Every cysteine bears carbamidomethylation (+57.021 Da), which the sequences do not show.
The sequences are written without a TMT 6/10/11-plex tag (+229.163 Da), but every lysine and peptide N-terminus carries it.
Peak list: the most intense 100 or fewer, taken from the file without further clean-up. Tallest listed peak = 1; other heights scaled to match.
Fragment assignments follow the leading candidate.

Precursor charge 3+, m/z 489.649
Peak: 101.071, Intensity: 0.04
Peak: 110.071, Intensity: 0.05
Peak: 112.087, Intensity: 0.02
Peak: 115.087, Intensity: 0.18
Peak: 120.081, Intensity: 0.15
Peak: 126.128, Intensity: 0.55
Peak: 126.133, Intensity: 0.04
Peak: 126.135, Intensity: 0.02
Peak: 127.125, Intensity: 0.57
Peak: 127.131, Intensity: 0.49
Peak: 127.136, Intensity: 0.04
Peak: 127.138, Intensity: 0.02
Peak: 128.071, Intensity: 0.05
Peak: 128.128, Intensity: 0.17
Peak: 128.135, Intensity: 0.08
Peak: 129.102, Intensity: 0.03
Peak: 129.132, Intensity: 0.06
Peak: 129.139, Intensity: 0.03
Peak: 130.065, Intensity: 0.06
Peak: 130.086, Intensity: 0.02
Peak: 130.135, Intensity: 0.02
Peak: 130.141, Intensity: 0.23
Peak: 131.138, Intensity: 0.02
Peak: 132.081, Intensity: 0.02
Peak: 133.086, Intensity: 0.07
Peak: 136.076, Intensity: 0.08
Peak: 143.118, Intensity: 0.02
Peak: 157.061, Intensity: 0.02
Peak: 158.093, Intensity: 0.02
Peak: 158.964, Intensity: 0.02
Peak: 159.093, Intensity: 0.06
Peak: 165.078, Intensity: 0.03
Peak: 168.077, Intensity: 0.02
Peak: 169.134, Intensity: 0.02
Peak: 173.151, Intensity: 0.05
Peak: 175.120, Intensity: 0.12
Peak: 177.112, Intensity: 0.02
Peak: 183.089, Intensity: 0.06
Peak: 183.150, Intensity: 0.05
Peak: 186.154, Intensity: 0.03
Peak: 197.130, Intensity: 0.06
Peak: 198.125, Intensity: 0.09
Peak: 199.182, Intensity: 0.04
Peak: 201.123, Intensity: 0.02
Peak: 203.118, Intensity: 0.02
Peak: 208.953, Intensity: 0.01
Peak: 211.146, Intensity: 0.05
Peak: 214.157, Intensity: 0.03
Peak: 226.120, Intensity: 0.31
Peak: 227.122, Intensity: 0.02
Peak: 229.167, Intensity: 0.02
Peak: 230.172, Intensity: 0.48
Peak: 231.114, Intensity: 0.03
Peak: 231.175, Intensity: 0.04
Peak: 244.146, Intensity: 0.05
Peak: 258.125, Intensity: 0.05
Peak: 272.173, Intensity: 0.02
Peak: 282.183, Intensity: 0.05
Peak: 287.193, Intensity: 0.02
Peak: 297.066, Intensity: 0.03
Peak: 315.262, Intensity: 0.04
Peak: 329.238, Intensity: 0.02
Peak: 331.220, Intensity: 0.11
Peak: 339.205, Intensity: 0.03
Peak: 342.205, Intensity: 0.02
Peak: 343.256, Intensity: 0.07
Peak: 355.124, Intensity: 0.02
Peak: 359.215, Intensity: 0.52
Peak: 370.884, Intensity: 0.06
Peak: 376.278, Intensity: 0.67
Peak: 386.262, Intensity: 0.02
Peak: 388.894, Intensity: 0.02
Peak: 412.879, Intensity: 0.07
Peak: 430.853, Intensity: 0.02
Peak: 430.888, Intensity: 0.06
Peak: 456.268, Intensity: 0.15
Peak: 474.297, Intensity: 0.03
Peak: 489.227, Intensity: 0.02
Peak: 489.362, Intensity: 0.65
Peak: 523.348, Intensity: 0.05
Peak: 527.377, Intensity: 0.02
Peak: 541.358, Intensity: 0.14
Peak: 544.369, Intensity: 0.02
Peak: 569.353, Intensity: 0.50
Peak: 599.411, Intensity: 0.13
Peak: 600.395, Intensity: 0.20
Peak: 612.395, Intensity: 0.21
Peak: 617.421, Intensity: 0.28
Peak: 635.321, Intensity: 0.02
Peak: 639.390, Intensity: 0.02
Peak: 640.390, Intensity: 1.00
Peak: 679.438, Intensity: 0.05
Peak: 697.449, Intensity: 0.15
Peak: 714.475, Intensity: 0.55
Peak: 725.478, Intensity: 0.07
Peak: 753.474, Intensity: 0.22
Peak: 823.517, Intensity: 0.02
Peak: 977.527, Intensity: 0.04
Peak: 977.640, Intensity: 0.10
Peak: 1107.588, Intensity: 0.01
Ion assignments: 376.28 is y1 | 617.42 is y3 | 714.48 is y4 | 359.22 is b1 | 456.27 is b2 | 569.35 is b3 | 640.39 is b4 | 753.47 is b5 | 599.41 is y3-H2O | 600.40 is y3-NH3 | 697.45 is y4-NH3 | 331.22 is a1 | 541.36 is a3 | 612.40 is a4 | 725.48 is a5 | 183.15 is internal-PL-CO | 198.13 is internal-PQ-CO | 211.15 is internal-PL | 226.12 is internal-PQ | 282.18 is internal-PLA | 339.21 is internal-LPQ | 101.07 is imm(Q) | 230.17 is intact tag | 126.13 is reporter ion | 126.13 is reporter ion | 126.14 is reporter ion | 127.13 is reporter ion | 127.13 is reporter ion | 127.14 is reporter ion | 127.14 is reporter ion | 128.13 is reporter ion | 128.14 is reporter ion | 129.13 is reporter ion | 129.14 is reporter ion | 130.14 is reporter ion | 130.14 is reporter ion | 131.14 is reporter ion | 227.12 is internal-PQ isotope | 231.18 is intact tag isotope
Proposed sequence: EPLALPQLK (99%)
Modified residues: only the fixed ones | Molecular formula: C63[13C]8H121N13[15N]2O17 | Calculated mass: 1465.9274 Da | Matched intensity: 73% | From protein: Thymidylate synthase (thyA, Q0K889) | Position in protein: 223-231 | Protein's organism: Cupriavidus necator | Precursor neutral mass: 1465.925 Da | Order not shown by the fragments: Q7-L8

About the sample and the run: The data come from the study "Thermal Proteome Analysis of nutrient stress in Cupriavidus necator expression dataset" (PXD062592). The sample was prepared from Cupriavidus necator H16. The study examines how Cupriavidus necator H16 responds to nitrogen limitation, which induces PHA bioplastic production. Cells were grown 48 h in minimal gluconate medium with full or limited ammonium. They were compared by expression proteomics and by TMT-labelled thermal proteome profiling of intact cells across a heat gradient. Experimental condition: strain: H16; material: cells. The digestion used trypsin. Measurements were performed with Q Exactive as the instrument. The peak lists were processed by MaxQuant, which moves fragments of known charge to their 1+ m/z.